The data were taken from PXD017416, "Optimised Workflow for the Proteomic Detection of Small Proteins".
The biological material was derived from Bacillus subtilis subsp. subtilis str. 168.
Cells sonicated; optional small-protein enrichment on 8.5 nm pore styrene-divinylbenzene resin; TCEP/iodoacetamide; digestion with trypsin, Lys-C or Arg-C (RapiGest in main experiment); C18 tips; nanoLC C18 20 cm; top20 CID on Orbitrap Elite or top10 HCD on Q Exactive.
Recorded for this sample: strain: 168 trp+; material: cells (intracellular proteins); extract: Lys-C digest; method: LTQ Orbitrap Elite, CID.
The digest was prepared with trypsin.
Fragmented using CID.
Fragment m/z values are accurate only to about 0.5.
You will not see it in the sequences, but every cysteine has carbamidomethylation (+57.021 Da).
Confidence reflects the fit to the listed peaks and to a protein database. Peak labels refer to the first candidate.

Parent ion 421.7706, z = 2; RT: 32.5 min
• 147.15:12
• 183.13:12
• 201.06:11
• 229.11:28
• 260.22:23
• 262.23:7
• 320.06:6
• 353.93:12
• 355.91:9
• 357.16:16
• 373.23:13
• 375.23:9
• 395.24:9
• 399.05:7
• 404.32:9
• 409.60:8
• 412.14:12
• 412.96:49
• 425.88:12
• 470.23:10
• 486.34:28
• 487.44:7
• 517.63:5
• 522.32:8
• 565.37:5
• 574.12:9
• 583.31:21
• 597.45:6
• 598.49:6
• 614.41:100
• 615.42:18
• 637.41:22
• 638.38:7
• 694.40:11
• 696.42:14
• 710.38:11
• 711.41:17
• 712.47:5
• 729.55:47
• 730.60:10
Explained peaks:
- y1 +K, 147.15
- y2 +L, 260.22
- y3 +I, 373.23
- y4 +L, 486.34
- y5 +Q, 614.41
- y6 +D, 729.55
- b2 +LD, 229.11
- b3 +Q, 357.16
- b4 +L, 470.23
- b5 +I, 583.31
- b6 +L, 696.42
- y5-NH3, 597.45
- y6-H2O, 711.41
- b5-H2O, 565.37
- a2, 201.06
- parent-H2O²⁺, 412.96
- y4 isotope, 487.44
- y5 isotope, 615.42
- y6 isotope, 730.60
Putative peptide: LDQLILK
Probability: 0.99
Modified residues: none
Elemental formula: C39H71N9O11
Theoretical neutral mass: 841.5273 Da
Mass error: -0.8 ppm
Matched intensity: 69%
Cleavages seen: 6 of 6
Protein: Formate-dependent phosphoribosylglycinamide formyltransferase (purT, P39771)
Taxon: Bacillus subtilis
Precursor neutral mass: 841.527 Da
Peptide ends: one end was not made by the enzyme
Residues the ladder does not order: none